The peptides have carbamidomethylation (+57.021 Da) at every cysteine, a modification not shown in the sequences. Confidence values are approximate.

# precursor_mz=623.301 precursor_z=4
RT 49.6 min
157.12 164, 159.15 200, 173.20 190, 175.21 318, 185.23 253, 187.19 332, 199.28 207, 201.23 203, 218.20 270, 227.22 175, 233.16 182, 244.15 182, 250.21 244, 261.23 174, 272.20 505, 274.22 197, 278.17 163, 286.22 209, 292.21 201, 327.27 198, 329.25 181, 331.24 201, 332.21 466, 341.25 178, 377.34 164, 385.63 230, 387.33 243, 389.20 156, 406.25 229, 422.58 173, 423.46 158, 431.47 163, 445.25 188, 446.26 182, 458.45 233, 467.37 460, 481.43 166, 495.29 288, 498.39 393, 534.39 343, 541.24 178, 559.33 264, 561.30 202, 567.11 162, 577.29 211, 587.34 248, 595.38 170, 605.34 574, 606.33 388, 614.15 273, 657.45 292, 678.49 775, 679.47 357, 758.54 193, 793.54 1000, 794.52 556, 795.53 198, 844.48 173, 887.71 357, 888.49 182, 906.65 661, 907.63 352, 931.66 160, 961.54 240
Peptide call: GDIIACSPLLSHHDEEAFPEPR, 0.99
Modifications: only the fixed ones
Elemental formula: C108H164N30O36S
Matched intensity: 13%
Bond coverage: 7 of 21
Protein match: Lanosterol 14-alpha-demethylase (Tb11.02.4080, Q385E8)
Protein positions: 377-398
Taxon: Trypanosoma brucei
Residues whose order the peaks leave open: G1-D2, I4-S7, P8-F18
Peak identities: 157.12 y1-H2O, 173.20 b2, 175.21 y1, 201.23 y3 2+, 272.20 y2, 286.22 b3, 498.39 y4, 887.71 y15 2+

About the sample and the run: Biological source: Trypanosoma brucei. Biotin labelling (100 µM, 20 min), mitochondrial isolation, streptavidin bead pulldown, SDS-aided on-bead precipitation and trypsin digestion; nano-LC on a 65 cm CSH C18 column, Orbitrap Fusion Lumos, DDA with HCD and ion trap MS2. Conditions of this sample: strain: procyclic form 29-13; material: mitochondrial extract; extract: streptavidin pulldown of biotinylated proteins; genotype: RESC8-TurboID, RESC14 RNAi. Protein cleavage by trypsin. MS/MS on Orbitrap Fusion Lumos, fragmentation by HCD. Fragment tolerance: 0.5 m/z.